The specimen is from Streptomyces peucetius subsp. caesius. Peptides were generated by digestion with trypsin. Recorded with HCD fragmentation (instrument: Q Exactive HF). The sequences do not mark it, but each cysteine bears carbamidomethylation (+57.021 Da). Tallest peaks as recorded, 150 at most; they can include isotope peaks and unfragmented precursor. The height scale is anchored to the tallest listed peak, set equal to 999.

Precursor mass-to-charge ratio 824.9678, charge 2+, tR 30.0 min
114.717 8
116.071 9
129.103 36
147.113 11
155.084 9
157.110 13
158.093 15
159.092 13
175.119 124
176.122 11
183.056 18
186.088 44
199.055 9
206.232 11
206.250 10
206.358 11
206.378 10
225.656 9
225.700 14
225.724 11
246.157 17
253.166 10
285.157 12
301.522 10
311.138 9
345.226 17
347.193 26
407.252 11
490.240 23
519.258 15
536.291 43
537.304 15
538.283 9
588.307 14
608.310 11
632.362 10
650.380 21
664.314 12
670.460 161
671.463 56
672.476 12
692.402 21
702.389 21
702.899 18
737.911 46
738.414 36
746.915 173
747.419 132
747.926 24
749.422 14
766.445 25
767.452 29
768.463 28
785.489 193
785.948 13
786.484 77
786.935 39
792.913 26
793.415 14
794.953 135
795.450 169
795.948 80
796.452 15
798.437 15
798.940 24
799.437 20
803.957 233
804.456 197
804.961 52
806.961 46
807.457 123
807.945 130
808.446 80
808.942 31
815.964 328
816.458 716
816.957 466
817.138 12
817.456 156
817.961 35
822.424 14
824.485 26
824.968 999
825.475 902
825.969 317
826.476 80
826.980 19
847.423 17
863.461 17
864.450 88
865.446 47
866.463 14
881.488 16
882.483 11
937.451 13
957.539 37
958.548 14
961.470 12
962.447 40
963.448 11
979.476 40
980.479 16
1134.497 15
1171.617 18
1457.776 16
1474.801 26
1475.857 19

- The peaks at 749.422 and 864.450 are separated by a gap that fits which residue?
  Difference 115.028, in line with aspartate (D) (residue mass 115.027).

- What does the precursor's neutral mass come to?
  1647.921 Da. Working: subtract the proton mass 1.00728 from the m/z, then multiply by 2.

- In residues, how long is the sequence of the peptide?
  14 residues.

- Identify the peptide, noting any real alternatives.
  1. RLHERGDDLVLVAR [very strong]

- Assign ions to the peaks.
  y1 175.119
y2 246.157
y3 345.226
y6 670.460
y7 785.489
y9 957.539
y13 2+ 746.915
b3 407.252
b4 536.291
b5 692.402
b6 749.422
b7 864.450
b8 979.476
b8 2+ 490.240
b12 2+ 702.389
b13 1474.801
b13 2+ 737.911
y1-H2O 157.110
y1-NH3 158.093
b2-NH3 253.166
b7-NH3 847.423
b8-H2O 961.470
b8-NH3 962.447
b13-NH3 1457.776
prec-H2O 2+ 815.964
prec-NH3 2+ 816.458
prec 2+ 824.968
y1 iso1 176.122
y6 iso1 671.463
b13 2+ iso1 738.414
y13 2+ iso1 747.419
y13 2+ iso2 747.926
prec-NH3 2+ iso1 816.957
prec-NH3 2+ iso2 817.456
prec-NH3 2+ iso3 817.961
prec 2+ iso1 825.475
b7 iso1 865.446
y9 iso1 958.548
b8-NH3 iso1 963.448
b8 iso1 980.479

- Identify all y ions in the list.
  y1, y2, y3, y6, y7, y9 and y13.

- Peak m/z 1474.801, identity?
  m/z 1474.801 is b13: the first 13 residues (RLHERGDDLVLVA), charge 1+.